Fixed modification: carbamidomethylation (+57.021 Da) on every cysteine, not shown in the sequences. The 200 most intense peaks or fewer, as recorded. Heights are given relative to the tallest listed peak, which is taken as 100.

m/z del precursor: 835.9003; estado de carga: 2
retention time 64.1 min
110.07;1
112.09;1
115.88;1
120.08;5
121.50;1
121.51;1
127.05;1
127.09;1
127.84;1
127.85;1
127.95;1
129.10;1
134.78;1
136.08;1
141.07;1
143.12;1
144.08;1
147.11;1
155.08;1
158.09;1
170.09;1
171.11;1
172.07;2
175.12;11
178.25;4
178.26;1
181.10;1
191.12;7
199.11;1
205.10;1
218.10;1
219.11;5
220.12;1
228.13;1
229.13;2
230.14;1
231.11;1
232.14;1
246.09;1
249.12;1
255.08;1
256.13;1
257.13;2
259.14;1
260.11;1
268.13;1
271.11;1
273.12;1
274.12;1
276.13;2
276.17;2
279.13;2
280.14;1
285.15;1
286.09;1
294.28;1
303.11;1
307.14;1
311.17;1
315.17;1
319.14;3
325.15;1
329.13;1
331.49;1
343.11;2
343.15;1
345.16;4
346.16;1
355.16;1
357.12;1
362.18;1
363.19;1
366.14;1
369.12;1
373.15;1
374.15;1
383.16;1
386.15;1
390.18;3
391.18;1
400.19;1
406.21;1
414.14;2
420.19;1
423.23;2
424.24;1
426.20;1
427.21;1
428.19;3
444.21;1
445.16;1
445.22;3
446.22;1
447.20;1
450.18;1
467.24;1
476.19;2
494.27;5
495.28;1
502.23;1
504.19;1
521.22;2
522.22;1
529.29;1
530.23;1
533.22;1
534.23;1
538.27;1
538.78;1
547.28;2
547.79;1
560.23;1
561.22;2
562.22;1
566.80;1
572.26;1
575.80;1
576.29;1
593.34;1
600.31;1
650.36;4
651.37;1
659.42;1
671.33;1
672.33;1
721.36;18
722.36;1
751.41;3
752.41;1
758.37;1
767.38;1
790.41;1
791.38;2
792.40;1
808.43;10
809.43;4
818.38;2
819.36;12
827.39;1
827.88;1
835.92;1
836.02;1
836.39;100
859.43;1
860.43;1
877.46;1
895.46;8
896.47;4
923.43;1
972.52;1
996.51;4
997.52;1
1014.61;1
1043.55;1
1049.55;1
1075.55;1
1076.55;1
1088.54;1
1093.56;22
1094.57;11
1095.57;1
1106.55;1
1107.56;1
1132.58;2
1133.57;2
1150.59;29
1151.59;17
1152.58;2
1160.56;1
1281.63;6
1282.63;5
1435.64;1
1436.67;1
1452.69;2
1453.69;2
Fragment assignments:
175.12	y1+
276.17	y2+
423.23	y3+
494.27	y4+
593.34	y5+
650.36	y6+
751.41	y7+
808.43	y8+
895.46	y9+
996.51	y10+
1093.56	y11+
547.28	y11++
1150.59	y12+
575.80	y12++
1281.63	y13+
1452.69	y15+
219.11	b2+
276.13	b3+
390.18	b4+
521.22	b5+
158.09	y1-NH3+
259.14	y2-NH3+
406.21	y3-NH3+
877.46	y9-H2O+
1075.55	y11-H2O+
1132.58	y12-H2O+
566.80	y12-H2O++
791.38	y16-H2O++
373.15	b4-NH3+
504.19	b5-NH3+
560.23	b6-H2O+
561.22	b6-NH3+
191.12	a2+
362.18	a4+
827.39	precursor-NH3++
127.09	internal GP-CO
143.12	internal VA-CO
144.08	internal GN-CO
155.08	internal GP
171.11	internal VA
172.07	internal GN
181.10	internal PT-H2O
199.11	internal PT
205.10	internal FG
218.10	internal NM-CO
228.13	internal GVA
231.11	internal FT-H2O
246.09	internal NM
249.12	internal FT
256.13	internal GPT
303.11	internal GNM
315.17	internal GTGV
319.14	internal FGN
444.21	internal PTSGT
450.18	internal FGNM
112.09	imm. R-NH3
120.08	imm. F
220.12	b2+ M+1
363.19	a4+ M+1
424.24	y3+ M+1
495.28	y4+ M+1
522.22	b5+ M+1
547.79	y11++ M+1
562.22	b6-NH3+ M+1
651.37	y6+ M+1
752.41	y7+ M+1
809.43	y8+ M+1
827.88	precursor-NH3++ M+1
896.47	y9+ M+1
997.52	y10+ M+1
1076.55	y11-H2O+ M+1
1094.57	y11+ M+1
1095.57	y11+ M+2
1151.59	y12+ M+1
1152.58	y12+ M+2
1282.63	y13+ M+1
1453.69	y15+ M+1
Peptide candidates:
1. AFGNMGPTSGTGVAFTR (99%)
Modifications: none; Formula: C72H111N21O23S; Calculated monoisotopic mass: 1669.7882 Da; Error: -1.3 ppm; Explained intensity: 51%; Bonds covered: 15 of 16; Measured neutral mass: 1669.786 Da; Order taken from the database: A1-F2

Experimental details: Species of origin: Moorella thermoacetica ATCC 39073. Conditions of this sample: strain: ATCC 39073. The digesting enzyme was trypsin. Instrument: Orbitrap Fusion Lumos; fragmentation: HCD.